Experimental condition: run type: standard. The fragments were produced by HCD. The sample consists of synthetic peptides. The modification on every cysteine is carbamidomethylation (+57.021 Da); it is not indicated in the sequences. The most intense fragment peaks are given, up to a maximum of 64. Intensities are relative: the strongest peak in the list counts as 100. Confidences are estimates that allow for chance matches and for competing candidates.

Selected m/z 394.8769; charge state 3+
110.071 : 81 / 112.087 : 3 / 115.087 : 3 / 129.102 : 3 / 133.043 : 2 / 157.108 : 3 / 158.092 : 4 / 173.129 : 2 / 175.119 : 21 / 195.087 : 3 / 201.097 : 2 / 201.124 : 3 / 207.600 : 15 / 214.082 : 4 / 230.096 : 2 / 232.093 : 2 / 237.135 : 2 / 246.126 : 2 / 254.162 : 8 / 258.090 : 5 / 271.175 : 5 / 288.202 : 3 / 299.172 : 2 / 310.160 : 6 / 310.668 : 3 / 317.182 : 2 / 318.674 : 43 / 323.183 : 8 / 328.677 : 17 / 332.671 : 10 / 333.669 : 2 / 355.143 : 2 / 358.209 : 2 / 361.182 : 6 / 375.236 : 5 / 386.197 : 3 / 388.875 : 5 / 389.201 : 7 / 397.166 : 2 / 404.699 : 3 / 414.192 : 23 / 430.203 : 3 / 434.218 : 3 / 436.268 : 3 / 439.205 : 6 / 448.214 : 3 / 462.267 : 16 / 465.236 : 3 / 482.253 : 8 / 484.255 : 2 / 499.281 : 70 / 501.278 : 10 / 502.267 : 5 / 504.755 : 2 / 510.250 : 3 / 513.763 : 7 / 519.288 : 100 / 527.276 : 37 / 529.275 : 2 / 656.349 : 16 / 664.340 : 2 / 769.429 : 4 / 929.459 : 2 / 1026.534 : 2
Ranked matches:
1) RPCLHGSSLR [high, 99%]
Modified residues: only the fixed ones | Elemental formula: C48H83N19O14S | Matched intensity: 84%
Fragment annotation: 110.071 imm H | 112.087 imm R-NH3 | 133.043 imm C(cam) | 157.108 y1-H2O | 158.092 y1-NH3 | 173.129 int. SL-CO | 175.119 y1 | 195.087 int. HG | 201.124 int. SL | 207.600 b3 2+ | 214.082 int. GSS-H2O | 230.096 int. PC-CO | 232.093 int. GSS | 237.135 b2-NH3 | 254.162 b2 | 258.090 int. PC | 271.175 y2-NH3 | 288.202 y2 | 328.677 y6 2+ | 332.671 b5 2+ | 358.209 y3-NH3 | 361.182 b6 2+ | 375.236 y3 | 386.197 a3 | 388.875 precursor-H2O 3+ | 389.201 precursor-NH3 3+ | 397.166 b3-NH3 | 404.699 b7 2+ | 414.192 b3 | 439.205 b8-H2O 2+ | 448.214 b8 2+ | 462.267 y4 | 465.236 y8 2+ | 499.281 a4 | 501.278 y5-H2O | 502.267 y5-NH3 | 504.755 b9 2+ | 510.250 b4-NH3 | 513.763 y9 2+ | 519.288 y5 | 527.276 b4 | 656.349 y6 | 664.340 b5 | 769.429 y7 | 929.459 y8